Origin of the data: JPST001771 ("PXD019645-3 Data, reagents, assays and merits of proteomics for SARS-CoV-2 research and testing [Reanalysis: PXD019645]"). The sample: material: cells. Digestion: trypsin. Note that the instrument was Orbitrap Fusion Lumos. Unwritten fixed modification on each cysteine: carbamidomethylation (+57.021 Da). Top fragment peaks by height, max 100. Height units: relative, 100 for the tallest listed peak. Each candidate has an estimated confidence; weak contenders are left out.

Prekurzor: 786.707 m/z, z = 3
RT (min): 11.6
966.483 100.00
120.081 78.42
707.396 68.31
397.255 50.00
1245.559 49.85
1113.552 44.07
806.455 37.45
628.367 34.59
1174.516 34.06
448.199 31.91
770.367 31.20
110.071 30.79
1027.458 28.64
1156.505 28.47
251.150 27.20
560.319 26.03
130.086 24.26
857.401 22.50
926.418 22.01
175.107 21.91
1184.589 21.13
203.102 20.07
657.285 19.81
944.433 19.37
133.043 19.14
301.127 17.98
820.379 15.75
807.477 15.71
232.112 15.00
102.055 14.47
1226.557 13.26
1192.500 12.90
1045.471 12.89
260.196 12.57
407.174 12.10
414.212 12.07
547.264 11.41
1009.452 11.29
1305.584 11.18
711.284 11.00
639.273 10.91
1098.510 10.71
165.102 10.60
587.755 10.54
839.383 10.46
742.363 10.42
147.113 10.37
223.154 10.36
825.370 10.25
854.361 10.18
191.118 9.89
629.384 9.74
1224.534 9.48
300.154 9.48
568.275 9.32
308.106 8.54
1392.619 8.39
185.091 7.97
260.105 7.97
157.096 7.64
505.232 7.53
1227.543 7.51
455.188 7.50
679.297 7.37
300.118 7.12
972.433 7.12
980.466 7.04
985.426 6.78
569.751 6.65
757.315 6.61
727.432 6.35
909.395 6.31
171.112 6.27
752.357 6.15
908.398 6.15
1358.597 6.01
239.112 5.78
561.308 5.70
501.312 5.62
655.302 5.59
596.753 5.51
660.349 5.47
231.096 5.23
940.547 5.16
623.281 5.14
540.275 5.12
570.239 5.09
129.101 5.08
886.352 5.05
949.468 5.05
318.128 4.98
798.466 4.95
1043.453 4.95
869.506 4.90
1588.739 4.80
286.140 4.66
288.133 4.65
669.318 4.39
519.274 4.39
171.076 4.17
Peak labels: 147.11 (y1 +K), 260.20 (y2 +L), 397.26 (y3 +H), 560.32 (y4 +Y), 806.46 (y6 +VF), 966.48 (y7 +C), 1113.55 (y8 +F), 1184.59 (y9 +A), 1588.74 (y13), 203.10 (b2 +TT), 318.13 (b3 +D), 657.29 (b6 +TTH), 770.37 (b7 +L), 857.40 (b8 +S), 944.43 (b9 +S), 1045.47 (b10 +T), 1174.52 (b11 +E), 1245.56 (b12 +A), 623.28 (b12++), 1392.62 (b13 +F), 129.10 (y1-H2O), 130.09 (y1-NH3), 185.09 (b2-H2O), 300.12 (b3-H2O), 639.27 (b6-H2O), 752.36 (b7-H2O), 839.38 (b8-H2O), 926.42 (b9-H2O), 1027.46 (b10-H2O), 1156.51 (b11-H2O), 1227.54 (b12-H2O), 972.43 (b17-H2O++), 175.11 (a2), 223.15 (int(HL-CO)), 231.10 (int(TE)), 232.11 (int(CV-CO)), 239.11 (int(TH)), 251.15 (int(HL)), 260.11 (int(CV)), 301.13 (int(YH)), 308.11 (int(FC)), 407.17 (int(FCV)), 414.21 (int(YHL)), 448.20 (int(FYH)), 455.19 (int(DTTH)), 547.26 (int(VFYH)), 570.24 (int(CVFY)), 102.06 (imm E), 110.07 (imm H), 120.08 (imm F), 133.04 (imm C(cam))
Peptide: TTDTTHLSSTEAFCVFYHLK
Match confidence: secure, 99%
PTMs: only the fixed ones | Chemical formula: C105H156N26O34S | Calculated monoisotopic mass: 2357.0998 Da | Share of listed intensity explained: 69% | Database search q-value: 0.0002 | Neutral mass: 2357.099 Da | Residues the ladder does not order: T4-H6, V15-F16